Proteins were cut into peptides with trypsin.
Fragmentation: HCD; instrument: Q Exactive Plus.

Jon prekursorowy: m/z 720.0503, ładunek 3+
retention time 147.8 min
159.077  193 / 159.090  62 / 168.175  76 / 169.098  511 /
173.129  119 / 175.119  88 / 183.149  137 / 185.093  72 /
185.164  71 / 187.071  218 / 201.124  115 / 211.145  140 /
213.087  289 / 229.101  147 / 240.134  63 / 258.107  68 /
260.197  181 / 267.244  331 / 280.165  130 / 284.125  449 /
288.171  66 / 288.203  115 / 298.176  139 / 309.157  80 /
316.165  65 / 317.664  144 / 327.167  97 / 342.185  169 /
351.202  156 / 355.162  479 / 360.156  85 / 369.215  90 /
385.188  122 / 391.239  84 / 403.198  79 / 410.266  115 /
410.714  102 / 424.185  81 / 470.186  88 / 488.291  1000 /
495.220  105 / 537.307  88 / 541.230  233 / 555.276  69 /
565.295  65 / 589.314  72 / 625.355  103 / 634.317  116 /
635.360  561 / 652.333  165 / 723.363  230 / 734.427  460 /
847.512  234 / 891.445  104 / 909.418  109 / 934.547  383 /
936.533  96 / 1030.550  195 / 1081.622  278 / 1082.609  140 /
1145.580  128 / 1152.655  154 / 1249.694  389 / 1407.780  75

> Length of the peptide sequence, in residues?
21 residues in total.

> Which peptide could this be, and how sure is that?
GEPDAAPLSAPAFSLVFPMLK
Confidence: 0.99

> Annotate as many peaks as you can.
{"159.077": "a2", "169.098": "AP internal", "173.129": "LS-CO internal", "183.149": "PL-CO internal", "185.093": "PD-CO internal", "187.071": "b2", "201.124": "LS internal", "211.145": "PL internal", "213.087": "PD internal", "229.101": "PM internal", "240.134": "AAP internal", "258.107": "DAA internal", "260.197": "y2", "280.165": "PLS-H2O internal", "284.125": "b3", "298.176": "PLS internal", "316.165": "PAF internal", "327.167": "SAPA internal", "342.185": "PML internal", "355.162": "PDAA internal", "369.215": "APLS internal", "391.239": "y3", "403.198": "PAFS internal", "470.186": "b5", "488.291": "y4", "537.307": "PLSAPA internal", "541.230": "b6", "565.295": "PDAAPL internal", "625.355": "y11²⁺", "635.360": "y5", "734.427": "y6", "847.512": "y7", "934.547": "y8", "1081.622": "y9", "1152.655": "y10", "1249.694": "y11", "1407.780": "y13"}

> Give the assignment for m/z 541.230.
m/z 541.230 represents b6, namely the first 6 residues (GEPDAA), charge 1+.

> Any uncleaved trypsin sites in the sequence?
None were missed.

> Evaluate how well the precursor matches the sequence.
Expected m/z 720.0466; deviation +5.1 ppm.

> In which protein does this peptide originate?
Stalled ribosome sensor GCN1 (Gcn1, E9PVA8), residues 966 to 986.